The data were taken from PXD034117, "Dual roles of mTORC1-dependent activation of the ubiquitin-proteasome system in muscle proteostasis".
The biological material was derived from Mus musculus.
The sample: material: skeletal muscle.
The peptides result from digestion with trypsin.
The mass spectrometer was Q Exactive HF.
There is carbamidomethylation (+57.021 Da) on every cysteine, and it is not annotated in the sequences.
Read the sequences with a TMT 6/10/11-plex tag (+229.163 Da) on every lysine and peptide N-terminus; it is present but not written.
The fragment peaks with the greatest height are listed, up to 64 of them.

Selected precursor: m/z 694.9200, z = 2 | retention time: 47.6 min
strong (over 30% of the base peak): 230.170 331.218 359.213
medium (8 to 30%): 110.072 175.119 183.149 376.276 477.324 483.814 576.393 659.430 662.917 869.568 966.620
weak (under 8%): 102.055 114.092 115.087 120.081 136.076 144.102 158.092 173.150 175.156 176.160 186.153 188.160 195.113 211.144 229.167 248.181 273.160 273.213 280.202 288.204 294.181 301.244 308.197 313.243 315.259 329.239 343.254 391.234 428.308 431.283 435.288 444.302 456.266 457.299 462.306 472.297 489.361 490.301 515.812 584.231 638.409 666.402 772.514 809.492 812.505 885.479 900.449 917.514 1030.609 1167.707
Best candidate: EPPIM(+15.99)VTK, 0.99
Elemental formula: C57[13C]8H111N11[15N]2O17S; Intensity explained: 63%; Cleavages seen: 6 of 7
What each peak is: 102.055 immonium E | 230.170 intact tag | 308.197 internal PPI | 331.218 a1 | 359.213 b1 | 376.276 y1 | 456.266 b2 | 477.324 y2 | 483.814 y7-CH4SO^2 | 515.812 y7^2 | 576.393 y3 | 638.409 a4 | 659.430 y4-CH4SO | 662.917 precursor-CH4SO^2 | 666.402 b4 | 772.514 y5-CH4SO | 869.568 y6-CH4SO | 966.620 y7-CH4SO | 1030.609 y7